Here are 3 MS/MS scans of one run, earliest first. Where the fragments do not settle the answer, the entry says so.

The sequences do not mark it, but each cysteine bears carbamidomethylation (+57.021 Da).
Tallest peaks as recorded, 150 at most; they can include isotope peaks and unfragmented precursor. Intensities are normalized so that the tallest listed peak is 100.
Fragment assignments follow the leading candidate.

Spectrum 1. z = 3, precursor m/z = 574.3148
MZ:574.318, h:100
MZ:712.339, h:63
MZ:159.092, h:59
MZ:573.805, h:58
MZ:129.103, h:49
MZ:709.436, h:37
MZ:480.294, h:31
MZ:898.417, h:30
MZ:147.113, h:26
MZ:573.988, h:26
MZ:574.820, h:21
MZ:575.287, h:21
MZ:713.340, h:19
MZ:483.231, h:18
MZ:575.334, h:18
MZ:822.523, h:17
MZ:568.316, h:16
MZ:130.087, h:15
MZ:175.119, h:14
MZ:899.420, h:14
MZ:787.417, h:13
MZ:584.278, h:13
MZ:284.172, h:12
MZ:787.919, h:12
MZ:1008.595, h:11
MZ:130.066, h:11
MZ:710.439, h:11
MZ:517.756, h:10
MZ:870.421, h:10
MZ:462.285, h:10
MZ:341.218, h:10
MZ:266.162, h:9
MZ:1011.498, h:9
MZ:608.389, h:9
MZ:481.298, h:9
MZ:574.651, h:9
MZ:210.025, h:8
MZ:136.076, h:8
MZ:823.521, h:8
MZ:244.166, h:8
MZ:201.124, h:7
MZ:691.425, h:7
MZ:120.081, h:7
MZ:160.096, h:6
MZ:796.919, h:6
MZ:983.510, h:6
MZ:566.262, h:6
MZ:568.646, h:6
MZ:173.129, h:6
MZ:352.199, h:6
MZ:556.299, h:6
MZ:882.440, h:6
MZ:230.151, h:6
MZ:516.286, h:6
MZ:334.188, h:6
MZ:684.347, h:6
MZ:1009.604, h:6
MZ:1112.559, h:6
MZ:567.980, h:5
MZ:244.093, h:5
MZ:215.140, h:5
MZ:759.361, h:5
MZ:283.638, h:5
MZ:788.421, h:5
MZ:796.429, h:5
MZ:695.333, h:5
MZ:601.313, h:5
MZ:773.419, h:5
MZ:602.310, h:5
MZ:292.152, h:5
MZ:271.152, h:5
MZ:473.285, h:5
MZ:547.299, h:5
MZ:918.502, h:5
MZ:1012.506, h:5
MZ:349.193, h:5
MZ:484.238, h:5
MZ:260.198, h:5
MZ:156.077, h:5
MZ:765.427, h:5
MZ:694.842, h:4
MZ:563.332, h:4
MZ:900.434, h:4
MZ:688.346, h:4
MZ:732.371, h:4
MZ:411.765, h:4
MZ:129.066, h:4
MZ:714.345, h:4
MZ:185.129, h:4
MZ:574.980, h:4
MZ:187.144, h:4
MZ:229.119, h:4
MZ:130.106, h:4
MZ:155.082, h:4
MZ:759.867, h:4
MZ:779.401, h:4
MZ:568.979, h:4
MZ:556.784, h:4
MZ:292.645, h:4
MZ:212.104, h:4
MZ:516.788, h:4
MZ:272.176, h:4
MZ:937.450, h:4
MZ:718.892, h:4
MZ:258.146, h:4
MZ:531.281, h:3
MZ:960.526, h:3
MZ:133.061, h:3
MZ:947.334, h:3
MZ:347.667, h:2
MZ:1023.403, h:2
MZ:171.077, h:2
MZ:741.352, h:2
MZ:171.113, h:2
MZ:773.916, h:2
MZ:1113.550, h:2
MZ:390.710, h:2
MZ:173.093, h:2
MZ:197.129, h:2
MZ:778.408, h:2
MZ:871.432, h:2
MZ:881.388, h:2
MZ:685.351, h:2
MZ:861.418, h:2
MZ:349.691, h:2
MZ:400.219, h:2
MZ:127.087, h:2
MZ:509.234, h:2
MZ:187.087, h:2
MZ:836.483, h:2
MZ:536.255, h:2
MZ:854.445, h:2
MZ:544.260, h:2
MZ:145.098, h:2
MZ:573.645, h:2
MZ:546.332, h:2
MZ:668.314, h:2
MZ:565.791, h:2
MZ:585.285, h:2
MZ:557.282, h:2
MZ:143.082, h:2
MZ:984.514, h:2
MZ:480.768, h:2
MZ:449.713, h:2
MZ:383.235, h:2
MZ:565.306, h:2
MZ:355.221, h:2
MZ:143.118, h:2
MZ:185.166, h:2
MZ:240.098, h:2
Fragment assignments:
  129.103 y1-H2O
  130.087 y1-NH3
  130.106 y1-H2O isotope
  147.113 y1
  159.092 imm(W)
  160.096 imm(W) isotope
  187.144 int. IT-CO
  197.129 int. PV
  212.104 int. NP
  215.140 int. IT
  230.151 int. TK
  266.162 y2-H2O
  271.152 b2
  283.638 b5-H2O²⁺
  284.172 y2
  292.645 b5²⁺
  334.188 int. PVH
  347.667 b6-H2O²⁺
  355.221 y6²⁺
  411.765 y7²⁺
  449.713 b7²⁺
  462.285 y4-H2O
  480.294 y4
  481.298 y4 isotope
  483.231 b4
  484.238 b4 isotope
  556.784 b9²⁺
  557.282 b9²⁺ isotope
  567.980 prec-H2O³⁺
  568.316 prec-H2O³⁺ isotope
  568.646 prec-H2O³⁺ 2nd isotope
  568.979 prec-H2O³⁺ 3rd isotope
  584.278 b5
  585.285 b5 isotope
  608.389 y5
  684.347 a6
  685.351 a6 isotope
  691.425 y6-H2O
  709.436 y6
  710.439 y6 isotope
  712.339 b6
  713.340 b6 isotope
  714.345 b6 2nd isotope
  718.892 b12²⁺
  773.419 y13-H2O²⁺
  773.916 y13-H2O²⁺ isotope
  778.408 b13-H2O²⁺
  787.417 b13²⁺
  787.919 b13²⁺ isotope
  788.421 b13²⁺ 2nd isotope
  822.523 y7
  823.521 y7 isotope
  870.421 a7
  871.432 a7 isotope
  881.388 b7-NH3
  898.417 b7
  899.420 b7 isotope
  983.510 a8
  984.514 a8 isotope
  1008.595 y8
  1009.604 y8 isotope
  1011.498 b8
  1012.506 b8 isotope
  1112.559 b9
Ranking: {"RNPDTQWITKPVHK with an M+1 precursor": "probable"}
Molecular formula: C77H122N24O21
Calculated mass: 1718.9216 Da
Intensity explained: 54%
Measured neutral mass: 1719.923 Da (M+1 peak)

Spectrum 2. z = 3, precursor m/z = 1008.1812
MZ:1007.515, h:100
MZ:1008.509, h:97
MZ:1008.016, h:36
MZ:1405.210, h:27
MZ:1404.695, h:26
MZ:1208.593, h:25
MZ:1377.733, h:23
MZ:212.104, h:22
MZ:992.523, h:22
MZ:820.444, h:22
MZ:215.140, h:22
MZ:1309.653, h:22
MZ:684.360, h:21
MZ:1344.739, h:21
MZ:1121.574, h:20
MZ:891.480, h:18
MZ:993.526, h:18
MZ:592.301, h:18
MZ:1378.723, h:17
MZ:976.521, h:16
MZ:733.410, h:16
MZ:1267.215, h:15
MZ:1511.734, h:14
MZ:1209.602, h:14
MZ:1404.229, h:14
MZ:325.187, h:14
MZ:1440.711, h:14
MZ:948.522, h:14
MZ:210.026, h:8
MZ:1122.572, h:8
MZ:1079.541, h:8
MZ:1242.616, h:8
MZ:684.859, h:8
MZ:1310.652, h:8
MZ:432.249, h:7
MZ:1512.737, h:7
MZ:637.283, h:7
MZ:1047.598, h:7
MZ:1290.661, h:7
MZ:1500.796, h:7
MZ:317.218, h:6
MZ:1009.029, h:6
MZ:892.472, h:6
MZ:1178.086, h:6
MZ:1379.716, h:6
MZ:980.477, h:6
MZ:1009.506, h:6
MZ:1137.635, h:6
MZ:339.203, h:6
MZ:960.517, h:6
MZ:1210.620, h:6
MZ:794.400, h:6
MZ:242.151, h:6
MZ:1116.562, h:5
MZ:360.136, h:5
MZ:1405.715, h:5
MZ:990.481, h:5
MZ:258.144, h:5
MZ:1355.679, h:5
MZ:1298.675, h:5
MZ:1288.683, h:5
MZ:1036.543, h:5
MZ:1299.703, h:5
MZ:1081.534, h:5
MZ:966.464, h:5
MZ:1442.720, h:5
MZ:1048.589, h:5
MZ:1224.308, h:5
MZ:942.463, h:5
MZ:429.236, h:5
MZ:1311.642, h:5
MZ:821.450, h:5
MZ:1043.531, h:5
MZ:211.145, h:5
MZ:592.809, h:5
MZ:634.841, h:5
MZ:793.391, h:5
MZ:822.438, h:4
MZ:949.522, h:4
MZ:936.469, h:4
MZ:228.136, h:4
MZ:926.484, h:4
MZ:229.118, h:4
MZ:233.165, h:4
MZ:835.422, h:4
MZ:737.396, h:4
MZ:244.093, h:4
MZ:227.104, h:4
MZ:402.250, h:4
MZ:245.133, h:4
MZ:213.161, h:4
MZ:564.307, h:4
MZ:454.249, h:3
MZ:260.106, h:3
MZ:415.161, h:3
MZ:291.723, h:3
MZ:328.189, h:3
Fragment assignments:
  215.140 b2
  317.218 y3
  325.187 int. PNL
  432.249 y4
  733.410 y7
  820.444 y8
  821.450 y8 isotope
  891.480 y9
  936.469 y26³⁺
  942.463 b17-NH3²⁺
  990.481 y19²⁺
  992.523 y10
  993.526 y10 isotope
  1121.574 y11
  1122.572 y11 isotope
  1178.086 y22²⁺
  1208.593 y12
  1209.602 y12 isotope
  1298.675 y24²⁺
  1309.653 y13
  1310.652 y13 isotope
  1355.679 y25²⁺
  1404.229 y26²⁺
  1440.711 y14
  1511.734 y15
  1512.737 y15 isotope
Ranking: {"LTPNLQYIVMHSIAMTSETASSTIDGLK with an M+1 precursor": "favoured", "LTPNLQ(+0.98)YIVMHSIAMTSETASSTIDGLK": "outside chance"}
Measured neutral mass: 3021.522 Da (M+1 peak)

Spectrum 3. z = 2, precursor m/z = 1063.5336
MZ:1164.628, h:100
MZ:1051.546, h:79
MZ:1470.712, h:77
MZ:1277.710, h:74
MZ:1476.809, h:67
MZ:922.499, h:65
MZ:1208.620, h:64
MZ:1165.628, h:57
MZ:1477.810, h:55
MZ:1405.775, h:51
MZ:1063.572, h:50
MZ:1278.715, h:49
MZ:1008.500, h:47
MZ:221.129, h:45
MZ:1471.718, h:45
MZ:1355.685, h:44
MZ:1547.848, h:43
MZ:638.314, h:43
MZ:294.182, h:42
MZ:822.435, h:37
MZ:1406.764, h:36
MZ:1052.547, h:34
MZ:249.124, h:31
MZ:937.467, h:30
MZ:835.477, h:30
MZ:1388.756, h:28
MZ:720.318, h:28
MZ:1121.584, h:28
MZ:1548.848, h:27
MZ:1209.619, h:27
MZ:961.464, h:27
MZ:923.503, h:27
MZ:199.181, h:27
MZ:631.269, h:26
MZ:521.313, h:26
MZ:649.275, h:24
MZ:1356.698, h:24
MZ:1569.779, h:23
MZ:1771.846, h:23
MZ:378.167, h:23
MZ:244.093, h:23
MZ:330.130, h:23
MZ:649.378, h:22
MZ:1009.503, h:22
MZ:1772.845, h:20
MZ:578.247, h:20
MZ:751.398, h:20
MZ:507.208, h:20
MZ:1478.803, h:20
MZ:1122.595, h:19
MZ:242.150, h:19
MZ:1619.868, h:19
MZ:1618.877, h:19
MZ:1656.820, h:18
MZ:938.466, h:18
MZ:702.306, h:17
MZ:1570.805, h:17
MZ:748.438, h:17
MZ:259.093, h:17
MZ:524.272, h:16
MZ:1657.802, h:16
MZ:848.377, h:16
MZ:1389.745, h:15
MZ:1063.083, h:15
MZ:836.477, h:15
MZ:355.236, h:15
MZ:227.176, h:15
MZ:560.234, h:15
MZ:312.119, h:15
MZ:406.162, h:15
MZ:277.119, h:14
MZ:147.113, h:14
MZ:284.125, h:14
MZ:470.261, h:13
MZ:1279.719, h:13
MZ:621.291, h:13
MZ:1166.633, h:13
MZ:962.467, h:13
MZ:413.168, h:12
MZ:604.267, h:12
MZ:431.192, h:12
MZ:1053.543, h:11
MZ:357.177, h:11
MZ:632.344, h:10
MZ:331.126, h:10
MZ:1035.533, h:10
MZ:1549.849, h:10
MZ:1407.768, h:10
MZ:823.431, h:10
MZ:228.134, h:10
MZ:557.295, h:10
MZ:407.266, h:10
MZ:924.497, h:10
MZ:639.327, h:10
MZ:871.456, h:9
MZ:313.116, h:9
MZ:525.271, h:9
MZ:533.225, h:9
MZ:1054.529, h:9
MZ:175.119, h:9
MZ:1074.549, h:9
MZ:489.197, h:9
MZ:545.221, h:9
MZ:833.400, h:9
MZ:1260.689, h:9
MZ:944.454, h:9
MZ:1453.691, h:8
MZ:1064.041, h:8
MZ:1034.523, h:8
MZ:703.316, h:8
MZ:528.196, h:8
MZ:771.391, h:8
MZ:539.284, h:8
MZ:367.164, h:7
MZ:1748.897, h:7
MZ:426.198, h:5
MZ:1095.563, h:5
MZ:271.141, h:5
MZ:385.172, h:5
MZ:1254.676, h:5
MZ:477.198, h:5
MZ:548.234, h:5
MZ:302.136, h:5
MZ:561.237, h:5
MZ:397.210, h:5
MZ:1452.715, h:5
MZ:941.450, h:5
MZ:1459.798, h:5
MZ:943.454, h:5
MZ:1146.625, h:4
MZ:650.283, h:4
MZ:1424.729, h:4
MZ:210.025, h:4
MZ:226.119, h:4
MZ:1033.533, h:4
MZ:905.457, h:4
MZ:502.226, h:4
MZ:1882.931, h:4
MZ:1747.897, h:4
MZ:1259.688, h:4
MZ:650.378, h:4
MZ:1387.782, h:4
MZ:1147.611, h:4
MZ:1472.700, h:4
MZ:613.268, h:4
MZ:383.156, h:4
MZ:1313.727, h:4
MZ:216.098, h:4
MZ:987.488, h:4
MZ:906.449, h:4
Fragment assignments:
  147.113 y1
  199.181 int. LL-CO
  221.129 a2
  227.176 int. LL
  228.134 int. VQ
  242.150 int. QL
  249.124 b2
  259.093 int. EE
  271.141 int. AAQ
  277.119 int. FE
  294.182 y2
  312.119 int. EEA-H2O
  330.130 int. EEA
  355.236 int. QLL
  378.167 b3
  406.162 int. FEE
  407.266 y3
  477.198 int. FEEA
  489.197 b4-H2O
  507.208 b4
  521.313 y4
  560.234 b5-H2O
  561.237 b5-H2O isotope
  578.247 b5
  621.291 a6
  631.269 b6-H2O
  632.344 y5-NH3
  649.275 b6
  650.283 b6 isotope
  702.306 b7-H2O
  720.318 b7
  748.438 y6
  835.477 y7
  836.477 y7 isotope
  848.377 b8
  922.499 y8
  923.503 y8 isotope
  943.454 b9-H2O
  944.454 b9-H2O isotope
  961.464 b9
  962.467 b9 isotope
  1033.533 y9-H2O
  1034.523 y9-NH3
  1035.533 y9-NH3 isotope
  1051.546 y9
  1052.547 y9 isotope
  1053.543 y9 2nd isotope
  1054.529 prec-NH3²⁺
  1074.549 b10
  1146.625 y10-H2O
  1147.611 y10-NH3
  1164.628 y10
  1165.628 y10 isotope
  1166.633 y10 2nd isotope
  1259.688 y11-H2O
  1260.689 y11-NH3
  1277.710 y11
  1278.715 y11 isotope
  1279.719 y11 2nd isotope
  1388.756 y12-NH3
  1405.775 y12
  1459.798 y13-NH3
  1476.809 y13
  1477.810 y13 isotope
  1478.803 y13 2nd isotope
  1547.848 y14
  1548.848 y14 isotope
  1549.849 y14 2nd isotope
  1618.877 y15
  1619.868 y15 isotope
Ranking: {"TFEEAAAQLLESSVQNLFK with an M+1 precursor": "probable"}
Molecular formula: C95H149N23O32
Calculated mass: 2124.0739 Da
Intensity explained: 57%
Measured neutral mass: 2125.053 Da (M+1 peak)

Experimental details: Sample species: Homo sapiens. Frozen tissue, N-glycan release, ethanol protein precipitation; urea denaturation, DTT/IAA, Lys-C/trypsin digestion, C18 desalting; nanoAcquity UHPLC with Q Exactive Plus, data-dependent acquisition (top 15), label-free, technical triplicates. Sample conditions: material: lung tissue; clinical group: lung adenocarcinoma tumor; method: nanoLC-MS/MS, Q Exactive Plus, data-dependent, label-free. Peptides were produced with trypsin as the protease. Note that fragmentation was by HCD.